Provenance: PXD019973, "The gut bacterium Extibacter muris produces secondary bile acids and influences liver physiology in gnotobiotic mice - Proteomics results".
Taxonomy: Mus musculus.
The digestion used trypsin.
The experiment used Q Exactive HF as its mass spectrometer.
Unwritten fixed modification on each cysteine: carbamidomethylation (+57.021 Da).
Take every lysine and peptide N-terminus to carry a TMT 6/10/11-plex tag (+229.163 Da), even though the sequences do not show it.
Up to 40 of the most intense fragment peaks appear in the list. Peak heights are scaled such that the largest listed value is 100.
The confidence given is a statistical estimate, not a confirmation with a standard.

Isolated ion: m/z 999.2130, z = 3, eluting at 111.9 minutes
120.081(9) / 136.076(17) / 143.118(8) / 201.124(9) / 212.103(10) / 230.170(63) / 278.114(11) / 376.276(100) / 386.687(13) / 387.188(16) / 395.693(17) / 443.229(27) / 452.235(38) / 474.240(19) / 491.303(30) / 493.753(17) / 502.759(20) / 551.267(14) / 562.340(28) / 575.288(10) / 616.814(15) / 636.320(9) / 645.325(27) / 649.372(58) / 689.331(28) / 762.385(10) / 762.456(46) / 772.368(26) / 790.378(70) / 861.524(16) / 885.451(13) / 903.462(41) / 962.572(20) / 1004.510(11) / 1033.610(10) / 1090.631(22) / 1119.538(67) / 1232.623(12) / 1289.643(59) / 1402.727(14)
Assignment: EDTNTITDLGILYGGIGATVISADK
How sure: 99%
Mods: only the fixed ones
Formula: C126[13C]8H221N29[15N]2O45
Calculated mass: 2994.6167 Da
Error: +0.2 ppm
Bond coverage: 19 of 24
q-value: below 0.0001
Protein match: Aldehyde oxidase 3 (Aox3, G3X982)
Protein's organism: Mus musculus
Order not shown by the fragments: E1-D2, L12-I16
Peak labels:
ion	m/z
imm Y	136.076
int. TV	201.124
whole tag	230.170
int. YGG	278.114
y1	376.276
int. TDLG	387.188
b2	474.240
y2	491.303
y3	562.340
b3	575.288
y4	649.372
b4	689.331
a5	762.385
y5	762.456
b5-H2O	772.368
b5	790.378
y6	861.524
b6-H2O	885.451
b6	903.462
y7	962.572
b7	1004.510
y8	1033.610
y9	1090.631
b8	1119.538
b9	1232.623
b10	1289.643
b11	1402.727